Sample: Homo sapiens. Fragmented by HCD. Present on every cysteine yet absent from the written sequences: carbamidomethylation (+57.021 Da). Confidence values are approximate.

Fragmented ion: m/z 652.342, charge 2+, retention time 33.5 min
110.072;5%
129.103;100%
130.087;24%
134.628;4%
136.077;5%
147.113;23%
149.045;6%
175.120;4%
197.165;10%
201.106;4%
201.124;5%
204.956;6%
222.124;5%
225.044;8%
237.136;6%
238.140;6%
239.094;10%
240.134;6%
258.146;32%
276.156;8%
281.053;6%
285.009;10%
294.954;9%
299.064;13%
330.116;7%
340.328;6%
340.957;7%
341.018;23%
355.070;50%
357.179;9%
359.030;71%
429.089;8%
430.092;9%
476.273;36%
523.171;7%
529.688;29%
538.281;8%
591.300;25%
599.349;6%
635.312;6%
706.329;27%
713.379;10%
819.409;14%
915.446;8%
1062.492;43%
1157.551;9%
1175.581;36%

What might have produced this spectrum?
KLNELDDSLEK - 0.99

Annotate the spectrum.
mz,ion
147.113,y1+ +K
276.156,y2+ +E
476.273,y4+ +SL
591.300,y5+ +D
706.329,y6+ +D
819.409,y7+ +L
1062.492,y9+ +NE
1175.581,y10+ +L
713.379,b6+
915.446,b8+ +DS
129.103,y1-H2O+
130.087,y1-NH3+
258.146,y2-H2O+
357.179,int. LNE

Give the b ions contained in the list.
b6 and b8.

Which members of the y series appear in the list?
y1, y2, y4, y5, y6, y7, y9 and y10.